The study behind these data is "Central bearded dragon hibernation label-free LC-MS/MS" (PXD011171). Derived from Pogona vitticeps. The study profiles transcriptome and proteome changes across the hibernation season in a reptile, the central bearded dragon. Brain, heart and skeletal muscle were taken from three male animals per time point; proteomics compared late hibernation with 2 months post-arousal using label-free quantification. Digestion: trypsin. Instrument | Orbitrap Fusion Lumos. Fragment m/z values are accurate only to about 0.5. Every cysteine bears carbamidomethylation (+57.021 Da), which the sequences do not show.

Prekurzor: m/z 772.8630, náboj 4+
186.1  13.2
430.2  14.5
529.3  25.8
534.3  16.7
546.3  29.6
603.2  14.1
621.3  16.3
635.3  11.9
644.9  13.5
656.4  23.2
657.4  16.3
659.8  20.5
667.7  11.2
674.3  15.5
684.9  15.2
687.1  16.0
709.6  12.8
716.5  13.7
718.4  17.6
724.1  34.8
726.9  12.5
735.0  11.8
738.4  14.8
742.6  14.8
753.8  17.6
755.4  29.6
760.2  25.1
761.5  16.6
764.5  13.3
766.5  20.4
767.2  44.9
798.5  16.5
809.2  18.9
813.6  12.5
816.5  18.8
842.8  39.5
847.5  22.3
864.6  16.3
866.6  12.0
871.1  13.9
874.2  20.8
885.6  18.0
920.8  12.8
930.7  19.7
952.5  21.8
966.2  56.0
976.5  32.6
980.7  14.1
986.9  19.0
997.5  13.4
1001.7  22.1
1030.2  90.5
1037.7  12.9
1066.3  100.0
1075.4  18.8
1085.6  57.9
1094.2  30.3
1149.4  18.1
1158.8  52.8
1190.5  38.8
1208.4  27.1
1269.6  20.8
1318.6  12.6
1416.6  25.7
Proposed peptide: QGFNVQVEQGAGEEAKFSDDWYKEAGAK
Estimated probability: 90%
Runners-up: none found
Modified residues: none
Intensity explained: 37%
Bond coverage: 13 of 27
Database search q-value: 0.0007
Source protein: proton-translocating NAD(P)(+) transhydrogenase (LOC110077267, A0A6J0TE31)
Location: 81-108
Taxon: Pogona vitticeps
Measured neutral mass: 3087.423 Da
Order not fixed by the main ion series: Q1-G2, F3-V5, G12-K16, S18-D19, Y22-K28
Matched peaks:
186.1  13.2 [b2]
430.2  14.5 [b4-NH3]
529.3  25.8 [b5-NH3]
534.3  16.7 [y9++]
546.3  29.6 [b5]
603.2  14.1 [none]
621.3  16.3 [none]
635.3  11.9 [none]
644.9  13.5 [none]
656.4  23.2 [b6-H2O]
657.4  16.3 [none]
659.8  20.5 [none]
667.7  11.2 [none]
674.3  15.5 [b6]
684.9  15.2 [none]
687.1  16.0 [y19+++]
709.6  12.8 [none]
716.5  13.7 [none]
718.4  17.6 [none]
724.1  34.8 [none]
726.9  12.5 [none]
735.0  11.8 [none]
738.4  14.8 [none]
742.6  14.8 [none]
753.8  17.6 [none]
755.4  29.6 [b7-H2O]
760.2  25.1 [none]
761.5  16.6 [none]
764.5  13.3 [none]
766.5  20.4 [y7]
767.2  44.9 [none]
798.5  16.5 [none]
809.2  18.9 [none]
813.6  12.5 [none]
816.5  18.8 [none]
842.8  39.5 [none]
847.5  22.3 [none]
864.6  16.3 [none]
866.6  12.0 [none]
871.1  13.9 [none]
874.2  20.8 [none]
885.6  18.0 [none]
920.8  12.8 [none]
930.7  19.7 [none]
952.5  21.8 [y8]
966.2  56.0 [y17++]
976.5  32.6 [none]
980.7  14.1 [none]
986.9  19.0 [none]
997.5  13.4 [none]
1001.7  22.1 [y18++]
1030.2  90.5 [y19++]
1037.7  12.9 [none]
1066.3  100.0 [none]
1075.4  18.8 [none]
1085.6  57.9 [none]
1094.2  30.3 [y20++]
1149.4  18.1 [none]
1158.8  52.8 [y21++]
1190.5  38.8 [none]
1208.4  27.1 [y22++]
1269.6  20.8 [y11]
1318.6  12.6 [none]
1416.6  25.7 [y12]